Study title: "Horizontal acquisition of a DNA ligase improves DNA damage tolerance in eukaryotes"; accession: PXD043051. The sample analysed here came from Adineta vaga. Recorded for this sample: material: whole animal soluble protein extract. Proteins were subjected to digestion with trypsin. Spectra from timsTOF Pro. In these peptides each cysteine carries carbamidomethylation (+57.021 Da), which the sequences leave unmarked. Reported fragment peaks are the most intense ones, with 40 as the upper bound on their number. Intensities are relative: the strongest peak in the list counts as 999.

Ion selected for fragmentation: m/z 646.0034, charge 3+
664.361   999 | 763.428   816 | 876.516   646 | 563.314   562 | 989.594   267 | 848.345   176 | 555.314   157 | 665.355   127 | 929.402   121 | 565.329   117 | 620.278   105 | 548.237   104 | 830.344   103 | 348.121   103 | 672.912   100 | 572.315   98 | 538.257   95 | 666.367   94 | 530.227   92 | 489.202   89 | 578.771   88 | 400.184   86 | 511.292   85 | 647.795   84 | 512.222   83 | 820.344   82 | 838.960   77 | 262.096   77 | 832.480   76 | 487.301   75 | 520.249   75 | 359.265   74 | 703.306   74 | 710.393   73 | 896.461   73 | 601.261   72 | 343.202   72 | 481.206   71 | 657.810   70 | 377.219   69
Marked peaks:
y5	563.314
y6 +T	664.361
y7 +V	763.428
y8 +I	876.516
y9 +I	989.594
b3 +EMS	348.121
b5 +TV	548.237
b8 +AND	848.345
b5-H2O	530.227
b6-H2O	601.261
b9-H2O	929.402
a8	820.344
int. VAND	400.184
Rank 1: EMSTVANDVIIVTSSLTR (90%)
Formula: C81H142N22O30S; Precursor mass error: -5.1 ppm; Share of listed intensity explained: 63%; Bond coverage: 8 of 17